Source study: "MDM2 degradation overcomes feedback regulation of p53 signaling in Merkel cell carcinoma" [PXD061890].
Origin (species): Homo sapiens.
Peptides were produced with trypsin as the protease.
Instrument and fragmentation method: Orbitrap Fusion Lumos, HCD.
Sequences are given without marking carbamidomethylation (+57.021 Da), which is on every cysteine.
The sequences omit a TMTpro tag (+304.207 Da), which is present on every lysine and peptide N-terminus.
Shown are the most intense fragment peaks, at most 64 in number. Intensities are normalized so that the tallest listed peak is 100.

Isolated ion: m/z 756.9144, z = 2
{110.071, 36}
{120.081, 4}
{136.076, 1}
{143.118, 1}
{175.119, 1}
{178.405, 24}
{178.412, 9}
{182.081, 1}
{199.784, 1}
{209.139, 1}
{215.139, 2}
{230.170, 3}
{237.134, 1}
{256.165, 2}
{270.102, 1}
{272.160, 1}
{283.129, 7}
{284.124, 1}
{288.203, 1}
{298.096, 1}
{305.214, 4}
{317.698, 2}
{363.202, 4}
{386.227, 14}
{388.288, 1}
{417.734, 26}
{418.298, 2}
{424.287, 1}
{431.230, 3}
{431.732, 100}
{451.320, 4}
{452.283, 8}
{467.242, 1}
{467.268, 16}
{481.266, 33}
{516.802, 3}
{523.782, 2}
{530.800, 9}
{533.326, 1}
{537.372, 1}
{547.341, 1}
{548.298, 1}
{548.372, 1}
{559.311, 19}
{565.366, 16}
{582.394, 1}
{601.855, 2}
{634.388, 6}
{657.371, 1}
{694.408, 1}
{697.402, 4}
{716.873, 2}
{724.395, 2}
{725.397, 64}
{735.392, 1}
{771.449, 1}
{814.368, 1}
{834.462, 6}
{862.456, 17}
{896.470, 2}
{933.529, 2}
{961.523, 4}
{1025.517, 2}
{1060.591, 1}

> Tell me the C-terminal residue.
It is tyrosine (Y).

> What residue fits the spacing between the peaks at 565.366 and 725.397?
Here the gap is 160.031, a match for cysteine (C) with carbamidomethylation with its residue mass of 160.031.

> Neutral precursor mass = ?
Neutral mass = 2 × (m/z − 1.00728) = 1511.814 Da.

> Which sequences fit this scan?
FICHVVGITY
Reliability: firm

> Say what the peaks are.
y1 at 182.081 | y2 at 283.129 | b1 at 452.283 | b2 at 565.366 | b3 at 725.397 | b4 at 862.456 | b5 at 961.523 | b5++ at 481.266 | b6 at 1060.591 | b6++ at 530.800 | b7++ at 559.311 | b9-H2O++ at 657.371 | a1 at 424.287 | a2 at 537.372 | a3 at 697.402 | a4 at 834.462 | a5 at 933.529 | int. HV-CO at 209.139 | int. IT at 215.139 | int. HV at 237.134 | int. VVG at 256.165 | int. CH-CO at 270.102 | int. GIT at 272.160 | int. CH at 298.096 | imm(H) at 110.071 | imm(F) at 120.081 | imm(Y) at 136.076 | tag ion at 305.214

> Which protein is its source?
Eukaryotic translation initiation factor 3 subunit K (EIF3K, Q9UBQ5), residues 141 to 150.

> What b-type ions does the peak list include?
b1, b2, b3, b4, b5, b6 and b7.